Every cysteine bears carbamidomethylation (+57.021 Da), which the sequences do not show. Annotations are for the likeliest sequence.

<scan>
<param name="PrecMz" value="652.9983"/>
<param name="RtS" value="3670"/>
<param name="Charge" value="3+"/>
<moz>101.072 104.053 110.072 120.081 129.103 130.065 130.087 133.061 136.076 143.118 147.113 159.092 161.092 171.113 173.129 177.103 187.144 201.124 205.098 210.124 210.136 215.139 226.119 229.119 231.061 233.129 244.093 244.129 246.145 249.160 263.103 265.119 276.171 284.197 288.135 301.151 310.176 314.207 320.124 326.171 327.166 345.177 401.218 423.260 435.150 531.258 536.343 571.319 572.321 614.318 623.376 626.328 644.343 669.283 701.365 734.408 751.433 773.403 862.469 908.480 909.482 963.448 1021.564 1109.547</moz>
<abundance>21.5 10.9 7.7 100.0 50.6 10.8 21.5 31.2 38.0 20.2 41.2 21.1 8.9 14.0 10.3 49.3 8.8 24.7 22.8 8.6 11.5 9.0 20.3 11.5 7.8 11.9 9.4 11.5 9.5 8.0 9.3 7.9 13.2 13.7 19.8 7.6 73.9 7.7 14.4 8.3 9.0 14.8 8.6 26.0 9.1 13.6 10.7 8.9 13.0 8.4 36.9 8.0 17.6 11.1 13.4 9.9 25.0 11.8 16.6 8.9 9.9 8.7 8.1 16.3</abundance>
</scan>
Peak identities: 101.072 immonium Q | 120.081 immonium F | 129.103 y(1)-H2O | 130.087 y(1)-NH3 | 136.076 immonium Y | 143.118 internal IG-CO | 147.113 y(1) | 159.092 immonium W | 171.113 internal IG | 173.129 internal SL-CO | 177.103 internal GF-CO | 201.124 internal SL | 205.098 internal GF | 226.119 b(2)-H2O | 231.061 internal DD | 244.093 internal DQ | 244.129 b(2) | 263.103 internal FD | 288.135 internal TW | 310.176 y(2) | 314.207 internal SLI | 320.124 internal GFD | 327.166 b(3)-H2O | 345.177 b(3) | 401.218 internal TWI | 423.260 y(3) | 435.150 internal GFDD | 531.258 b(4) | 536.343 y(4) | 623.376 y(5) | 626.328 b(5)-H2O | 644.343 b(5) | 701.365 b(6) | 734.408 y(6)-NH3 | 751.433 y(6) | 862.469 y(7)-NH3 | 963.448 b(8) | 1109.547 y(9)
Likeliest peptide: DKTWIGFDDQQSLIYK
Match confidence: 99%
Calculated monoisotopic mass: 1955.9629 Da | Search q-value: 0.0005 | Protein match: Acidic mammalian chitinase-like (LOC116305530, A0A6P8IZG9) | Stretches of unproven order: D1-K2, D9-Q10

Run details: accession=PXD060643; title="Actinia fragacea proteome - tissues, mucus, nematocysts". The sample comes from Actinia fragacea. The sample: extract: SDT buffer protein extract, trypsin digest. The digesting enzyme was trypsin. Instrument: Q Exactive HF (fragmentation by HCD).